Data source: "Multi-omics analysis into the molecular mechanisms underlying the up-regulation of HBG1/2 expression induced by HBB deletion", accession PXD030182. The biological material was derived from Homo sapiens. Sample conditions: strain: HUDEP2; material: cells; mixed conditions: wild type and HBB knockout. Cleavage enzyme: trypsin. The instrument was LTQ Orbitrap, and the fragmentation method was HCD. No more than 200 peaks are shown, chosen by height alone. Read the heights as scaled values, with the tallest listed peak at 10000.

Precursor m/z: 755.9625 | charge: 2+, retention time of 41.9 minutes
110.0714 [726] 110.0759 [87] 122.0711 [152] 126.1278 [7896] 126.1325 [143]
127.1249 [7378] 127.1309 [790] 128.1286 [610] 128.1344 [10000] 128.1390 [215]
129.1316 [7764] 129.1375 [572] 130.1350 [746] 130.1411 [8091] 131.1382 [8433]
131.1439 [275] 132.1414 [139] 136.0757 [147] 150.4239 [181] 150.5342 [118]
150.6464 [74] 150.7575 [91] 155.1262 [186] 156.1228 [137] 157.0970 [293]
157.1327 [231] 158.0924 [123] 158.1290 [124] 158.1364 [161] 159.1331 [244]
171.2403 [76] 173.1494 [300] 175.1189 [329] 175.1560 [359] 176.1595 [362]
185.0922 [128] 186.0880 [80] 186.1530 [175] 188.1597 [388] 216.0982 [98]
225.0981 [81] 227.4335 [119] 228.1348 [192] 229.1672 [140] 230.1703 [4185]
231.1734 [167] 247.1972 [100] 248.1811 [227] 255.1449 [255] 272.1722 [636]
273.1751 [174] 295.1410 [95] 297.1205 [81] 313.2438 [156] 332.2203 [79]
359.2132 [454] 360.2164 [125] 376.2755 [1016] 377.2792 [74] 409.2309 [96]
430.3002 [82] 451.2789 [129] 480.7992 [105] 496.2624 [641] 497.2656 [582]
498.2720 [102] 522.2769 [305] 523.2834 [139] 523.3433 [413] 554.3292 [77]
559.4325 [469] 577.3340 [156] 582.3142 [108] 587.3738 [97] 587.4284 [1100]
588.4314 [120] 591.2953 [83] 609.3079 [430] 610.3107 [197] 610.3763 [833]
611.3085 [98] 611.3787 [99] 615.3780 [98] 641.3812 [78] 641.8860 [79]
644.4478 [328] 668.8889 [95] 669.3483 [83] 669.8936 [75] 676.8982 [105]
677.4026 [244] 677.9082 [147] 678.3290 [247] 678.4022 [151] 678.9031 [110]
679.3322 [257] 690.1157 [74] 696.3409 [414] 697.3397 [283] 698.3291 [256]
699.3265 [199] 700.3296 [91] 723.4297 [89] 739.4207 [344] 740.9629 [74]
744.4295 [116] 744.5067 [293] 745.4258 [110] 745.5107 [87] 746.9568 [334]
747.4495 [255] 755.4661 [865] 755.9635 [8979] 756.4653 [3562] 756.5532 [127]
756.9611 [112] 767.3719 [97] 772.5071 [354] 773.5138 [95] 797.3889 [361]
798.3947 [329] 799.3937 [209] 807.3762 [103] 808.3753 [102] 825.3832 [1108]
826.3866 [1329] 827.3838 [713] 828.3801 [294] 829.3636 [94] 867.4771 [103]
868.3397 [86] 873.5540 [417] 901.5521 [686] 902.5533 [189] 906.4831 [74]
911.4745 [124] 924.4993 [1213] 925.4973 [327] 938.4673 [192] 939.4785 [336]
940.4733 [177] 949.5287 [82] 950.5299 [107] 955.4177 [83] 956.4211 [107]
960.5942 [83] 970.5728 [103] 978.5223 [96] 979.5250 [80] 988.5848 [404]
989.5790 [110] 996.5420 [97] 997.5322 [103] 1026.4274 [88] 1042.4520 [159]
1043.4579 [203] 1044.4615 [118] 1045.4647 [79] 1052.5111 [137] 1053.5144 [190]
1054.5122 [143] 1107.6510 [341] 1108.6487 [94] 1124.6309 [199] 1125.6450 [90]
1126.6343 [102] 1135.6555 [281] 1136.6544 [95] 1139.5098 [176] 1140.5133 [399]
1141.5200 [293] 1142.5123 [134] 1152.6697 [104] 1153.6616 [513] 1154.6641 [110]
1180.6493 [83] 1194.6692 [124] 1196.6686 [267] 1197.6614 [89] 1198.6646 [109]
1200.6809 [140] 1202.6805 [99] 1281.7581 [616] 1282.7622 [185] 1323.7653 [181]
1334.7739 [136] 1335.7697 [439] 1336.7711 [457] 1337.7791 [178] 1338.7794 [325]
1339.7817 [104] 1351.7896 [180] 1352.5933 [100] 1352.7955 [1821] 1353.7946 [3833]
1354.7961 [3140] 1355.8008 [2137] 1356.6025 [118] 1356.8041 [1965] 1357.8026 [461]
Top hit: (+229.16)-K(+229.16)GQESFK(+229.16)
ID confidence: 99%
Competing matches: -
Modifications: a TMT 6/10/11-plex tag on the N-terminus, a TMT 6/10/11-plex tag on K1 and a TMT 6/10/11-plex tag on K7
Share of listed intensity explained: 65%
Cleavages seen: 6 of 6
Source protein: Nucleophosmin (NPM1, P06748)
Termini: one end was not made by the enzyme
Stretches of unproven order: none
Fragment annotation: 128.1344 = reporter, 755.9635 = prec^2, 131.1382 = reporter, 130.1411 = reporter, 126.1278 = reporter, 129.1316 = reporter, 127.1249 = reporter, 230.1703 = whole tag, 756.4653 = prec^2 iso1, 924.4993 = y6, 587.4284 = b1, 376.2755 = y1, 610.3763 = y3, 127.1309 = reporter, 130.1350 = reporter, 901.5521 = b4, 128.1286 = reporter, 129.1375 = reporter, 559.4325 = a1, 873.5540 = a4, 523.3433 = y2, 988.5848 = b5, 772.5071 = b3, 739.4207 = y4, 1107.6510 = a6, 746.9568 = prec-H2O^2, 644.4478 = b2, 925.4973 = y6 iso1, 744.5067 = a3, 1135.6555 = b6, 131.1439 = reporter, 128.1390 = reporter, 902.5533 = b4 iso1, 231.1734 = whole tag iso1, 126.1325 = reporter, 132.1414 = reporter iso1, 451.2789 = b4^2, 588.4314 = b1 iso1, 756.9611 = prec^2 iso2, 867.4771 = y5, 970.5728 = b5-H2O, 611.3787 = y3 iso1, 773.5138 = b3 iso1, 1136.6544 = b6 iso1, 1108.6487 = a6 iso1, 745.5107 = a3 iso1, 960.5942 = a5, 377.2792 = y1 iso1, 906.4831 = y6-H2O